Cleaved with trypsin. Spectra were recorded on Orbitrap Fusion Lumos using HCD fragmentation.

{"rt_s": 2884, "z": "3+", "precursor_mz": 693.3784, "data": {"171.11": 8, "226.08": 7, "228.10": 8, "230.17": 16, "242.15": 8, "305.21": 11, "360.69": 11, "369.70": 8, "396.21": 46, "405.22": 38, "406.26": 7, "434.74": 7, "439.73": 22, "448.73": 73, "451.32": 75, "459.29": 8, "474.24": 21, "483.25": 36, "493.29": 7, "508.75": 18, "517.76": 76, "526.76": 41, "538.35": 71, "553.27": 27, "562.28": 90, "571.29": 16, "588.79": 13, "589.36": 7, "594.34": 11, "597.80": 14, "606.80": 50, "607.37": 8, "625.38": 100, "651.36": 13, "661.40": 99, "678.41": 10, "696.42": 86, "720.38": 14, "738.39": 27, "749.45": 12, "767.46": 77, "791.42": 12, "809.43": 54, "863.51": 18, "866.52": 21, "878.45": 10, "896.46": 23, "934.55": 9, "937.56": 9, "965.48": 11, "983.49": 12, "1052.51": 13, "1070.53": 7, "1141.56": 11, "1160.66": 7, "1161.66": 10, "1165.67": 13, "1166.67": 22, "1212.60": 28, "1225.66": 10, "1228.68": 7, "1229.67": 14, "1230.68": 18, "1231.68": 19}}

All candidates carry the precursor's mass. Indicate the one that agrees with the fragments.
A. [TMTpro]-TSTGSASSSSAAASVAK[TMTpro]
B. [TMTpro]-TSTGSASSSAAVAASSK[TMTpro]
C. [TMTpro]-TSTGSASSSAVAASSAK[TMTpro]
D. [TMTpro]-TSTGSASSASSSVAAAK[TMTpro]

B, peptide [TMTpro]-TSTGSASSSAAVAASSK[TMTpro].

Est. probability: 0.99
Ion assignments:
* 625.38 = y3
* 696.42 = y4
* 767.46 = y5
* 451.32 = y1
* 538.35 = y2
* 809.43 = b6
* 1212.60 = b11
* 738.39 = b5
* 896.46 = b7
* 866.52 = y6
* 720.38 = b5-H2O
* 651.36 = b4
* 1052.51 = b9-H2O
* 983.49 = b8
* 791.42 = b6-H2O
* 749.45 = y5-H2O
* 1141.56 = b10
* 305.21 = intact tag
* 594.34 = b3
* 965.48 = b8-H2O
* 678.41 = y4-H2O
* 878.45 = b7-H2O
* 937.56 = y7
* 607.37 = y3-H2O
* 171.11 = int AV
* 242.15 = int AAV
* 493.29 = b2
* 406.26 = b1
* 1070.53 = b9